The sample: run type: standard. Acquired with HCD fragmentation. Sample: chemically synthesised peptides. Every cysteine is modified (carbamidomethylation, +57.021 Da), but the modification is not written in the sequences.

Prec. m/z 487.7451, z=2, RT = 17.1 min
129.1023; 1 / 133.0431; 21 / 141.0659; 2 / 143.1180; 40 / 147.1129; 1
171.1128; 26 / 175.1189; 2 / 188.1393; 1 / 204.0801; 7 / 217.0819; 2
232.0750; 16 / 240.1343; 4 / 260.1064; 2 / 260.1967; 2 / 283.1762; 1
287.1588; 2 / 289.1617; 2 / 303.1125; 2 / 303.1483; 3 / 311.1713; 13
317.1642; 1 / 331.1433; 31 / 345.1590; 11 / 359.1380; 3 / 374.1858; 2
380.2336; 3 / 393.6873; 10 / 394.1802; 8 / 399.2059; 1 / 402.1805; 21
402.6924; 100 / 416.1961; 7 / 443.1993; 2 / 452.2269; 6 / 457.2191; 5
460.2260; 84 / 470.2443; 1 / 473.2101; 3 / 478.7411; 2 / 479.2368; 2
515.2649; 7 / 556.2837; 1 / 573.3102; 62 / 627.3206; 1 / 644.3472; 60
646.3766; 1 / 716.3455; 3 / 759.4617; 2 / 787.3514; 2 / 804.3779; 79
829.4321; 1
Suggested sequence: AVCALGNNR [very strong]
PTMs: only the fixed ones
Formula: C38H67N15O13S
Mass error: -0.7 ppm
Share of listed intensity explained: 89%
Backbone bonds with an ion: 7 of 8
Precursor neutral mass: 973.476 Da
Assigned peaks: y1 (175.1189); y2 (289.1617); y4 (460.2260); y5 (573.3102); y5 2+ (287.1588); y6 (644.3472); y7 (804.3779); y7 2+ (402.6924); y8 2+ (452.2269); b2 (171.1128); b3 (331.1433); b4 (402.1805); b5 (515.2649); y4-NH3 (443.1993); y5-NH3 (556.2837); y6-NH3 (627.3206); y7-NH3 (787.3514); y7-NH3 2+ (394.1802); a2 (143.1180); a3 (303.1483); a4 (374.1858); parent-H2O 2+ (478.7411); parent-NH3 2+ (479.2368); int. CA-CO (204.0801); int. CA (232.0750); int. VC (260.1064); int. CAL (345.1590); Imm-C(cam) (133.0431)